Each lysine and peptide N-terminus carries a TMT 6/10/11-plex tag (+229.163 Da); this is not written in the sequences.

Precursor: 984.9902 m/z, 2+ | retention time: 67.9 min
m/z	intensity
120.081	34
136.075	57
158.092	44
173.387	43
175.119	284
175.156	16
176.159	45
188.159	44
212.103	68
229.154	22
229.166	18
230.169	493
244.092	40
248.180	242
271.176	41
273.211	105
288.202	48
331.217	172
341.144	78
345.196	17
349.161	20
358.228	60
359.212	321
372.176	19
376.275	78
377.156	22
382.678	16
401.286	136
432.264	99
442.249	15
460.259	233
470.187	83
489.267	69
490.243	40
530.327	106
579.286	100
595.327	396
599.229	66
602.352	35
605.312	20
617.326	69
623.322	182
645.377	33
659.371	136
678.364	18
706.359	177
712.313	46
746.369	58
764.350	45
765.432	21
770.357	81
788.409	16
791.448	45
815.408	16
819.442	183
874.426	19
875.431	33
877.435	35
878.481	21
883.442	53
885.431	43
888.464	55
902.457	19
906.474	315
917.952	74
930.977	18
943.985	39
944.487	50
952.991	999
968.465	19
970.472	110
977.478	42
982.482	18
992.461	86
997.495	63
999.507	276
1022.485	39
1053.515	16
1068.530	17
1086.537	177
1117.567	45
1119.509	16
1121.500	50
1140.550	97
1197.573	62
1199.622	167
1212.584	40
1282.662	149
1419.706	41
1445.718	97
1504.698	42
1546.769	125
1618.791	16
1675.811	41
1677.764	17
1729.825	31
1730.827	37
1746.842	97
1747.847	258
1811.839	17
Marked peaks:
| m/z | ion |
|---|---|
| 952.991 | prec-64(2+) |
| 230.169 | intact tag |
| 595.327 | a3 |
| 359.212 | b1 |
| 906.474 | b6-64 |
| 175.119 | y1 |
| 999.507 | y8 |
| 460.259 | b2 |
| 819.442 | b5-64 |
| 623.322 | b3 |
| 1086.537 | y9 |
| 706.359 | b4-64 |
| 331.217 | a1 |
| 1199.622 | y10 |
| 1282.662 | y11-64 |
| 659.371 | y5 |
| 401.286 | y3 |
| 1546.769 | y13-64 |
| 970.472 | b6 |
| 530.327 | y4 |
| 432.264 | a2 |
| 1445.718 | y12-64 |
| 470.187 | PNEE internal |
| 770.357 | b4 |
| 341.144 | PNE internal |
| 599.229 | PNEEE internal |
| 136.075 | Imm-Y |
| 883.442 | b5 |
| 288.202 | y2 |
| 712.313 | PNEEEL internal |
| 1117.567 | b8-64 |
| 158.092 | y1-17 |
| 885.431 | y7-17 |
| 1504.698 | b11-64 |
| 271.176 | y2-17 |
| 605.312 | b3-18 |
| 902.457 | y7 |
| 372.176 | EEL internal |
| 982.482 | y8-17 |
| 1068.530 | y9-18 |
| 788.409 | y6 |
| 442.249 | b2-18 |
Call: ETYM[Oxidation]LSPNEEELIR
P(correct): 99%
Alternative assignments: nothing close
Mods: oxidation on M4 | Chemical formula: C82[13C]4H138N19[15N]O30S | Theoretical neutral mass: 1967.9713 Da | Matched intensity: 68% | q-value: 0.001 | Neutral mass: 1967.966 Da

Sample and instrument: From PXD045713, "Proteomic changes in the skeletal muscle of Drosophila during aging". The sample originates from Drosophila melanogaster. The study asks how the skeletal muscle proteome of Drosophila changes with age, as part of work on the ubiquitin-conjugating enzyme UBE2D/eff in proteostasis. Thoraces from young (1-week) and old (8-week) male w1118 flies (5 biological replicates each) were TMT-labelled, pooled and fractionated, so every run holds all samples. Sample conditions: run type: fraction series; strain: w1118; material: thorax (skeletal muscle), male; mixed conditions: age 1 week and 8 weeks; fraction: 3. Digest: trypsin. Mass spectrometer Orbitrap Fusion, fragmentation HCD.